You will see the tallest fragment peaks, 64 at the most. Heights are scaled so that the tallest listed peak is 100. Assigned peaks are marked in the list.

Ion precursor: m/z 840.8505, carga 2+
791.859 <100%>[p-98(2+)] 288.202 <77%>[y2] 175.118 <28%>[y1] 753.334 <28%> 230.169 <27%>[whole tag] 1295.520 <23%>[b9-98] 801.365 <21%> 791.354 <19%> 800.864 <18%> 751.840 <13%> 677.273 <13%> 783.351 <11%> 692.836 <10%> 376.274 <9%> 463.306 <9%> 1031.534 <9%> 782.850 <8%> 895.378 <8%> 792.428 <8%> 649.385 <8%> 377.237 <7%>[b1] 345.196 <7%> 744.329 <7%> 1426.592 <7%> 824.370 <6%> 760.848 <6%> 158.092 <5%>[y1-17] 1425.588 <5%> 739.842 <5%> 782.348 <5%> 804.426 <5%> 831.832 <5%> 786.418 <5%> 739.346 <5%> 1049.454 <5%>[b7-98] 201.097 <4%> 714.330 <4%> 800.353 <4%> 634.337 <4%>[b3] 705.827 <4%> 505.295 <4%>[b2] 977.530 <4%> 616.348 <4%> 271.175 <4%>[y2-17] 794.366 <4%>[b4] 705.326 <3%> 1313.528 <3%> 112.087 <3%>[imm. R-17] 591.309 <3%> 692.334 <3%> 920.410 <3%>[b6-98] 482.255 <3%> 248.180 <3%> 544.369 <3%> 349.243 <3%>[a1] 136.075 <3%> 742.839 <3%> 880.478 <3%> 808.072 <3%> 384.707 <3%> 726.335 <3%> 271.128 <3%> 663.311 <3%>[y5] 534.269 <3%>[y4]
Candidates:
  (tmt)-FQEC(cam)GS(ph)EMDLR [0.99]
Modified residues: a TMT 6/10/11-plex tag on the N-terminus, carbamidomethylation on C4 and phosphorylation on S6; Elemental formula: C63[13C]4H107N17[15N]O26PS2; Error: -1.4 ppm; Cleavages seen: 8 of 10

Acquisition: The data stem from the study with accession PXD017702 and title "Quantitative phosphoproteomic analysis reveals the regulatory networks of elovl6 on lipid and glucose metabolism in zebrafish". Sample from Danio rerio. The study asks how loss of the fatty acid elongase elovl6 rewires lipid and glucose metabolism in zebrafish liver. Livers of wild-type and elovl6 knockout fish (three fish pooled per sample, three samples per genotype) were analysed by transcriptomics, TMT proteomics and TMT phosphoproteomics. These runs are high-pH fractions of one TMT-labelled, phosphopeptide-enriched pool holding both genotypes. Proteolytic enzyme: trypsin. Instrument = Q Exactive Plus; fragmentation = HCD.